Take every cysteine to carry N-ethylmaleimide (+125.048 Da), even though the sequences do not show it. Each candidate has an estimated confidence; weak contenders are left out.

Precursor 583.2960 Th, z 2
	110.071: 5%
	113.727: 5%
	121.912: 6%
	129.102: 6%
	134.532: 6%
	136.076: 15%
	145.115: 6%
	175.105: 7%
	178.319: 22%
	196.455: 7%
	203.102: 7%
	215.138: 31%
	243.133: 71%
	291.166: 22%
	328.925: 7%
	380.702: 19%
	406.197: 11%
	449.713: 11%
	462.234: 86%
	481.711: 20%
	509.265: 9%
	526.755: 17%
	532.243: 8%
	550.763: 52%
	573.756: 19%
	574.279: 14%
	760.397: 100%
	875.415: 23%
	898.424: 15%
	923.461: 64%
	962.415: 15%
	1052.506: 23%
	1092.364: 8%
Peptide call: IEYPTRDGSK 0.99
Formula: C50H80N14O18 | Bonds covered: 5 of 9 | Neutral mass: 1164.577 Da | Residues the ladder does not order: P4-R6, G8-K10
Fragment ions: 760.397 is b_6; 462.234 is y_8++; 243.133 is b_2; 923.461 is y_8; 215.138 is a_2; 875.415 is b_7; 1052.506 is y_9; 291.166 is y_3; 380.702 is b_6++; 526.755 is y_9++; 136.076 is Imm-Y; 406.197 is b_3; 129.102 is y_1-H2O

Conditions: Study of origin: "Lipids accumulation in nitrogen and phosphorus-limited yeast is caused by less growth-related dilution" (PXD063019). The study's record names Yarrowia lipolytica and Rhodotorula toruloides. The digestion used trypsin. For these spectra the fragmentation method was HCD.